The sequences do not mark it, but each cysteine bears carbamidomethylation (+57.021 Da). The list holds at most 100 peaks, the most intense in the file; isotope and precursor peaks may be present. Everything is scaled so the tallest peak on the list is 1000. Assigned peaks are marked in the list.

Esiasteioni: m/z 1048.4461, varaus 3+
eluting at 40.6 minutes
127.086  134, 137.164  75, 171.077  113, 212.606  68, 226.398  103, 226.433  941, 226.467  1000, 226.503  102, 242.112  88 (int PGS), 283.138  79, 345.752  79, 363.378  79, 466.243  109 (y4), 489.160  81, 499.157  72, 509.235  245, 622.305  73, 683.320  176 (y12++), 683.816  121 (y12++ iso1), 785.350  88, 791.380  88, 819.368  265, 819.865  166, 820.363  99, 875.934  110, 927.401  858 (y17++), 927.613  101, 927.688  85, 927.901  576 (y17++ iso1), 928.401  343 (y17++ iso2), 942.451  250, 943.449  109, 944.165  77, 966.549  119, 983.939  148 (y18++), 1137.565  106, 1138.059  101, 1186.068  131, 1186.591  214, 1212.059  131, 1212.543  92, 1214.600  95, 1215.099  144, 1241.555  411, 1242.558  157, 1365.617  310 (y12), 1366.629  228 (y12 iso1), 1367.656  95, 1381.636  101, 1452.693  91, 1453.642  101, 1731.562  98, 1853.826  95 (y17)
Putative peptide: NCIDTNECVALPGSCSPGTCQNLEGSFR
Probability: 60%
Other contenders: none found

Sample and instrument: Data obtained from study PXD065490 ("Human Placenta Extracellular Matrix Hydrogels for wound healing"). The sample was prepared from Homo sapiens. Sample conditions: material: decellularized placental extracellular matrix. The digest was prepared with trypsin. Acquisition instrument: Orbitrap Exploris 480.